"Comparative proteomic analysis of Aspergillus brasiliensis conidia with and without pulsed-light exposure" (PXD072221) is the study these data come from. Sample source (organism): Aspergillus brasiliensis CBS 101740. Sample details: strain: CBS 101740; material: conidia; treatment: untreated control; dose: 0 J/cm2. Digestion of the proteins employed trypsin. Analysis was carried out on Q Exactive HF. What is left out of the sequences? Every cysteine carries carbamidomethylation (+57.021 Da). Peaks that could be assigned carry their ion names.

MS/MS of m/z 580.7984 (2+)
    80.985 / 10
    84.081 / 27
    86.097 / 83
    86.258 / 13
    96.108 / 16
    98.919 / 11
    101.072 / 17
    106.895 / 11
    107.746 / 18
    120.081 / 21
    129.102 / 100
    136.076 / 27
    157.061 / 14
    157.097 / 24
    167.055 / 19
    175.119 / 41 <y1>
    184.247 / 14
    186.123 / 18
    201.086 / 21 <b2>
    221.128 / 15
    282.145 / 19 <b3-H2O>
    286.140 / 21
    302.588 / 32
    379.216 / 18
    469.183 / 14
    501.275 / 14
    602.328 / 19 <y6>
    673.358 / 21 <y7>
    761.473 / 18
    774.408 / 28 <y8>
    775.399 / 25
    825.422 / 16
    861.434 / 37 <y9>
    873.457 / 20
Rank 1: (ac)-ASVSTAGEAVAR
Certainty: 99%
Mods: acetylation on the N-terminus; Bonds covered: 6 of 11; Protein: Sulfite reductase [NADPH] subunit beta (ASPBRDRAFT_78793, A0A1L9U588); Residues: 2-13; Observed mass: 1159.582 Da; Order not fixed by the main ion series: A1-S2, G7-A11